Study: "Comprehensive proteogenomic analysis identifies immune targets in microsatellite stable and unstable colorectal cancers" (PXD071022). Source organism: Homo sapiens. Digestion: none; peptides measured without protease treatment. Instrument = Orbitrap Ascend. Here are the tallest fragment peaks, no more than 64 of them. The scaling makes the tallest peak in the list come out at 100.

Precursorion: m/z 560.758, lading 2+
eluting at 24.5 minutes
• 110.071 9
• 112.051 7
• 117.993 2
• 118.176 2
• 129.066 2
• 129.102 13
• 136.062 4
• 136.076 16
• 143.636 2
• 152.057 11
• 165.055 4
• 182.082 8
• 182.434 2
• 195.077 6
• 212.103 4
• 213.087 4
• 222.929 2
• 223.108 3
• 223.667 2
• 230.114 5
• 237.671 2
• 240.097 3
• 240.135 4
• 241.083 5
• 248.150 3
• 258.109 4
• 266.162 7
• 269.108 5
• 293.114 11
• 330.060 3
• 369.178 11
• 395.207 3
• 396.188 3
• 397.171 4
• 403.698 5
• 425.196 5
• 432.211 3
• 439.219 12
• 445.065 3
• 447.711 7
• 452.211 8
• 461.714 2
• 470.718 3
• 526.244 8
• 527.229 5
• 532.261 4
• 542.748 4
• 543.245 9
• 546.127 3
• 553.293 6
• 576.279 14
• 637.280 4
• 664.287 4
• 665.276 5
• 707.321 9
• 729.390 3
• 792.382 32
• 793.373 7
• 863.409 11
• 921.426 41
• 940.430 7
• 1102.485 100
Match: QEGVMHKEY
Match probability: 99%
Other candidates: none
Chemical formula: C48H73N13O16S
Calculated mass: 1119.5019 Da
Matched intensity: 49%
Backbone bonds with an ion: 6 of 8
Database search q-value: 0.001
From protein: Ubiquitin carboxyl-terminal hydrolase 16 (USP16, Q9Y5T5)
Organism: Homo sapiens
Measured neutral mass: 1119.501 Da
Residues the ladder does not order: Q1-E2, K7-E8
Ions assigned: H immonium 110.07, Y immonium 136.08, y1 182.08, a2 230.11, b2-H2O 240.10, b2-NH3 241.08, b2 258.11, int. HK 266.16, int. MH 269.11, y2-H2O 293.11, int. HKE 395.21, b4-H2O 396.19, b4-NH3 397.17, y6++ 403.70, int. GVMH 425.20, y7++ 432.21, y3 439.22, b8-NH3++ 461.71, int. MHKE 526.24, b5-H2O 527.23, y4 576.28, b6-H2O 664.29, b6-NH3 665.28, y5 707.32, b7-H2O 792.38, b7-NH3 793.37, y7 863.41, b8-H2O 921.43